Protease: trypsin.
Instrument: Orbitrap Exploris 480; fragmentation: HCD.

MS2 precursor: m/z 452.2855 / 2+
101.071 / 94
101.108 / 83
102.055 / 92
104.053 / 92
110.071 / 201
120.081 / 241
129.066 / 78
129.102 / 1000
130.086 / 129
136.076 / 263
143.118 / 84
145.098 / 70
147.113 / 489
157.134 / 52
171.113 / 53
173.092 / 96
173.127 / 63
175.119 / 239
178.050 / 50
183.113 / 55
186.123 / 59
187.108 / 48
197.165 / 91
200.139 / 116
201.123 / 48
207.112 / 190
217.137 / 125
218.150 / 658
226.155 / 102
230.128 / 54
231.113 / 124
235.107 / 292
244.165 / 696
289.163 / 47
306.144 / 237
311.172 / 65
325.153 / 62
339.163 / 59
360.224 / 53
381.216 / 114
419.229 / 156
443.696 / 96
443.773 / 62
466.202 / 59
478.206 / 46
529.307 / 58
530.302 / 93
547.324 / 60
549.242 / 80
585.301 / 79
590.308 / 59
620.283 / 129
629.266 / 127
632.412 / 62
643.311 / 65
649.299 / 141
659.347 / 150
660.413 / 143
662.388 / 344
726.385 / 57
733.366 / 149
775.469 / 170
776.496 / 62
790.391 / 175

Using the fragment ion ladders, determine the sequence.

The precursor at m/z 452.2855, charge 2+, has a neutral mass of 902.556 Da.

y series, read from the C-terminus, beginning at water plus a proton (19.018):
y1 147.113: +128.095 = K
y2 244.165: +97.052 = P
y? 662.388: +418.223 = an unread stretch
y? 775.469: +113.081 = L/I
Step from the final y ion to the whole peptide (MH+): 128.09 = K

b ladder, starting at 1.007 for a proton, read from the N-terminus:
b? 547.324: +546.317 = an unread stretch
b? 660.413: +113.089 = L/I
Between the last b ion and the whole peptide (MH+ - H2O): 225.14 = a gap (could be K + P, in either order)

Between the cleavages of b 547.324 and y 662.388, by the precursor mass: 305.14 = an unread stretch

Sequence with mass gaps: KL<305.14>LPK. Read L as L or I.

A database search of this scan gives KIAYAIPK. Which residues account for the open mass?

The gap of 305.14 is AYA, calculated 305.138.
The whole peptide comes to 902.559 Da, against 902.556 measured.

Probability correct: 99%
Labelled peaks: 147.113 y1 | 244.165 y2 | 662.388 y6 | 775.469 y7 | 547.324 b5 | 660.413 b6 | 129.102 y1-H2O | 130.086 y1-NH3 | 226.155 y2-H2O | 530.302 b5-NH3 | 101.108 a1 | 632.412 a6 | 443.773 precursor-NH3^2+ | 306.144 int(AYA) | 419.229 int(IAYA) | 136.076 imm(Y)